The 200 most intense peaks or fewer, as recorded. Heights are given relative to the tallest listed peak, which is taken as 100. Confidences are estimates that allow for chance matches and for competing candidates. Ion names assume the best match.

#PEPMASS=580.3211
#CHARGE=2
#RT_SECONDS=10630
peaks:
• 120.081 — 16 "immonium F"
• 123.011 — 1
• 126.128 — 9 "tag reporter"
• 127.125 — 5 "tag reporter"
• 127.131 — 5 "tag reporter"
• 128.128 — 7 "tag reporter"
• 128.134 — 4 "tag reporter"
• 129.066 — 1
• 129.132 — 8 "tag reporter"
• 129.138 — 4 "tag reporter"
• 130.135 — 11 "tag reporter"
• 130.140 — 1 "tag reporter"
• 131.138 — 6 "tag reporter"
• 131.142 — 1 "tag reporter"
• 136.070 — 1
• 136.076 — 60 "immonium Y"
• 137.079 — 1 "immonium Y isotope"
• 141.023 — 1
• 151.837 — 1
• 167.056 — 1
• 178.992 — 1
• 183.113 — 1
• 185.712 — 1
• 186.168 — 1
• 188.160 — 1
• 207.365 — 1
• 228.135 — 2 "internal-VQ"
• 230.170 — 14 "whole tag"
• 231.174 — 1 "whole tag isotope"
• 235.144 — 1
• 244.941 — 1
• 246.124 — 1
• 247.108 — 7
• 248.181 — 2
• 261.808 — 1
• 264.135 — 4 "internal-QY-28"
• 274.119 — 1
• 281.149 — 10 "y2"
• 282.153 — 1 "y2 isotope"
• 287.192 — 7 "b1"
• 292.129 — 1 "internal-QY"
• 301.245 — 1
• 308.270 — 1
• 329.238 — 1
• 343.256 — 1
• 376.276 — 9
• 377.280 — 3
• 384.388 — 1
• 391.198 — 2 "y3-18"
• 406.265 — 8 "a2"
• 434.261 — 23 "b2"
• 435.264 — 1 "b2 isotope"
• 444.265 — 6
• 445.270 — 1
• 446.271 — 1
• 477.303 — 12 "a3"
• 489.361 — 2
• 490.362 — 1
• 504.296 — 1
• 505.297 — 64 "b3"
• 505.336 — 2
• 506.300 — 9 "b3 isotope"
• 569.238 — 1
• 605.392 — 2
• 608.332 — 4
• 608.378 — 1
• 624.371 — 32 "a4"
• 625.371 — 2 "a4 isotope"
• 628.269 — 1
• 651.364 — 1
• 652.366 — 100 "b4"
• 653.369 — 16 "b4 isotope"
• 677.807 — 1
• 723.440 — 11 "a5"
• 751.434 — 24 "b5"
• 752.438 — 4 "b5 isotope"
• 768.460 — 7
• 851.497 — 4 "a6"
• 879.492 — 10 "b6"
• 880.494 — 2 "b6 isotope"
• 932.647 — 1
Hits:
1) [TMT6plex]-GFAFVQYV 0.98
Elemental formula: C55[13C]4H83N10[15N]O13 | Calculated monoisotopic mass: 1158.6276 Da | Precursor mass error: +0.0 ppm | Explained intensity: 87% | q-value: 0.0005 | Neutral mass: 1158.628 Da | Specificity: one end was not made by the enzyme | Stretches of unproven order: Y7-V8

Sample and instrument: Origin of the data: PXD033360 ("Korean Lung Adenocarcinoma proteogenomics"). The biological source of the sample is Homo sapiens. Experimental condition: material: lung tissue; clinical group: never-smoker lung adenocarcinoma without EGFR or ALK alteration; extract: tryptic peptides, high-pH reversed-phase fraction, global proteome; fraction: 20. Protease: trypsin. Acquisition details: instrument Q Exactive, fragmentation HCD.